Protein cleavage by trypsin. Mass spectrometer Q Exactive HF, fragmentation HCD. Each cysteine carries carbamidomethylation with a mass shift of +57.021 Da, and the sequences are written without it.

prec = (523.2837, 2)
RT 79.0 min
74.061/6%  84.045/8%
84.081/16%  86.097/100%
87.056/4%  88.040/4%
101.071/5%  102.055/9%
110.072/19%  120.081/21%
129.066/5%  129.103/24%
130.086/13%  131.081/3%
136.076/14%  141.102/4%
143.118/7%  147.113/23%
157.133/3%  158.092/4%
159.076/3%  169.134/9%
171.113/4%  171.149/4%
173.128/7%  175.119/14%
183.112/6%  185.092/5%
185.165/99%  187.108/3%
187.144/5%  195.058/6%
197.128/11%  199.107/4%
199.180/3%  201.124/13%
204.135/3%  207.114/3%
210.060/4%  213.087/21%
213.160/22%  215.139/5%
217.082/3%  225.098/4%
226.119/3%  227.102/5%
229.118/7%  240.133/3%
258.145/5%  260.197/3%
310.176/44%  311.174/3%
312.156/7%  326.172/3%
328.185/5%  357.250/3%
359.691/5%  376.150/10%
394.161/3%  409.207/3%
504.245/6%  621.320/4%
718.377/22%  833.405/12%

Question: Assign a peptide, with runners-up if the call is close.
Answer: VIDPVPDYK
Reliability: confident
Alternative assignments: none in contention

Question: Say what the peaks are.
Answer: y1 at 147.11, y2 at 310.18, y5 at 621.32, y6 at 718.38, y6++ at 359.69, y7 at 833.41, b2 at 213.16, b3 at 328.19, y1-H2O at 129.10, y1-NH3 at 130.09, y4-H2O at 504.25, a2 at 185.17, internal PV-CO at 169.13, internal DP-CO at 185.09, internal PV at 197.13, internal ID-CO at 201.12, internal DP at 213.09, internal ID at 229.12, internal DPV at 312.16, internal IDP at 326.17, internal PDY at 376.15, internal DPVP at 409.21, K-NH3 immonium at 84.08, L/I immonium at 86.10, D immonium at 88.04, Y immonium at 136.08

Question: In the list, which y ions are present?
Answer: y1, y2, y5, y6 and y7.

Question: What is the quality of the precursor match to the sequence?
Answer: The theoretical m/z is 523.2819, which gives an error of +3.5 ppm.

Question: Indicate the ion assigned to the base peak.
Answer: m/z 86.097 is labelled L/I immonium, which refers to the immonium ion of leucine or isoleucine.